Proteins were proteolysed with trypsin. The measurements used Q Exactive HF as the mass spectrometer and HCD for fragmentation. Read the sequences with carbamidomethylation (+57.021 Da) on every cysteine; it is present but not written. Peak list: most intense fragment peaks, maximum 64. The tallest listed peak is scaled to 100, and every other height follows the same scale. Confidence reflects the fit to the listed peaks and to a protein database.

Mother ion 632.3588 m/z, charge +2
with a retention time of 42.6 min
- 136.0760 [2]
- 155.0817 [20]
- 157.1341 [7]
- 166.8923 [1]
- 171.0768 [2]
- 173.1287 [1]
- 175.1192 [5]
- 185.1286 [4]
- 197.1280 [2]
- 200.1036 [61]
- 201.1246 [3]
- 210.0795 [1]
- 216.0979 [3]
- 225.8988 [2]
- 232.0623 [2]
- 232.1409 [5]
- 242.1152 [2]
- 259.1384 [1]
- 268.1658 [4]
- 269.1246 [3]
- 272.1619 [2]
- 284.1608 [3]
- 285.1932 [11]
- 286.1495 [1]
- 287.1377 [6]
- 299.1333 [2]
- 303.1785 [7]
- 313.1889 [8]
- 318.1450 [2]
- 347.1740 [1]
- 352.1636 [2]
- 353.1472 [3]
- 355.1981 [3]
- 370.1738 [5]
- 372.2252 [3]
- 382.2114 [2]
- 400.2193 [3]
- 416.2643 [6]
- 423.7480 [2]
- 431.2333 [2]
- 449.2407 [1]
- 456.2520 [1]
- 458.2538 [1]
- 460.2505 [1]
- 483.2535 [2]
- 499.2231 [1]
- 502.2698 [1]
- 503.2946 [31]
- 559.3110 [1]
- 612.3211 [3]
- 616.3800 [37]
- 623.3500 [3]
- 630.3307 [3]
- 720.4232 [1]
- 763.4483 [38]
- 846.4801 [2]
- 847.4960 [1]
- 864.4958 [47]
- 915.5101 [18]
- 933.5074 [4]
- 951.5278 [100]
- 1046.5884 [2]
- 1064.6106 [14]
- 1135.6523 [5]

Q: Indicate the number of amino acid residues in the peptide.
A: Its length is 13 residues.

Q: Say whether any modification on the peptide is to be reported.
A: None to report.

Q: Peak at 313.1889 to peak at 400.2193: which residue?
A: The distance between the peaks is 87.0304, which fits the residue mass of serine (S), 87.0320.

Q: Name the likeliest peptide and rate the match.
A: GAALSTFISLAGR
Reliability: firm, 99%

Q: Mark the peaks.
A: 175.1192 -> y1 +R; 232.1409 -> y2 +G; 303.1785 -> y3 +A; 416.2643 -> y4 +L; 503.2946 -> y5 +S; 616.3800 -> y6 +I; 763.4483 -> y7 +F; 864.4958 -> y8 +T; 951.5278 -> y9 +S; 1064.6106 -> y10 +L; 1135.6523 -> y11 +A; 200.1036 -> b3 +GAA; 313.1889 -> b4 +L; 400.2193 -> b5 +S; 286.1495 -> y3-NH3; 846.4801 -> y8-H2O; 423.7480 -> y8-H2O^2; 382.2114 -> b5-H2O; 483.2535 -> b6-H2O; 630.3307 -> b7-H2O; 285.1932 -> a4; 372.2252 -> a5; 623.3500 -> parent-H2O^2; 157.1341 -> internal AL-CO; 173.1287 -> internal LS-CO; 185.1286 -> internal AL; 201.1246 -> internal LS; 272.1619 -> internal ALS; 449.2407 -> internal LSTF